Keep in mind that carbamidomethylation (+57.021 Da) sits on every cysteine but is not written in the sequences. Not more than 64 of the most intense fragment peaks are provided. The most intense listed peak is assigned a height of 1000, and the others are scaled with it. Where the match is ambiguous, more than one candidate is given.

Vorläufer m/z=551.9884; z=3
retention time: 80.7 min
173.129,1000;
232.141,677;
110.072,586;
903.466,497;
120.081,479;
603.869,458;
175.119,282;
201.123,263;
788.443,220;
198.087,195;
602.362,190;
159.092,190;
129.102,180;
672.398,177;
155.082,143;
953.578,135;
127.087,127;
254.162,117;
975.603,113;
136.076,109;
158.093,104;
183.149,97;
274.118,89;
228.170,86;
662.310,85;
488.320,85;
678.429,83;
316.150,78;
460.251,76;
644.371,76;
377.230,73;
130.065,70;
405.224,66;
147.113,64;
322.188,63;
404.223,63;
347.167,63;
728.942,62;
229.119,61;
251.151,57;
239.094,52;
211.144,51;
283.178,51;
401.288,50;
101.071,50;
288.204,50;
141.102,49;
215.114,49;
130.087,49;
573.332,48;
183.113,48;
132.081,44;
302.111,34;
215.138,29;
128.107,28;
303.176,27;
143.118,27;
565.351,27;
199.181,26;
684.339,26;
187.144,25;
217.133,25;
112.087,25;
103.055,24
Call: [+43.0058]-GPLHPRPLVALLDGR (confidence 0.99)
Explained intensity: 36%
Bond coverage: 10 of 14
Neutral mass: 1652.943 Da
Order taken from the database: G1-P2, P5-R6, P7-V9
Annotation: immonium H 110.072 | immonium R-17 112.087 | y1-17 158.093 | y1 175.119 | b2 198.087 | y2-17 215.114 | y2 232.141 | a3 283.178 | y3 347.167 | y4 460.251 | y5 573.332 | y11^2 603.869 | y6 644.371 | y12^2 672.398 | y13^2 728.942 | y9 953.578

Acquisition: The specimen is from Homo sapiens. The sample: material: colon tissue; method: LC-MS/MS, Q Exactive HF. MS2 fragmentation method: HCD.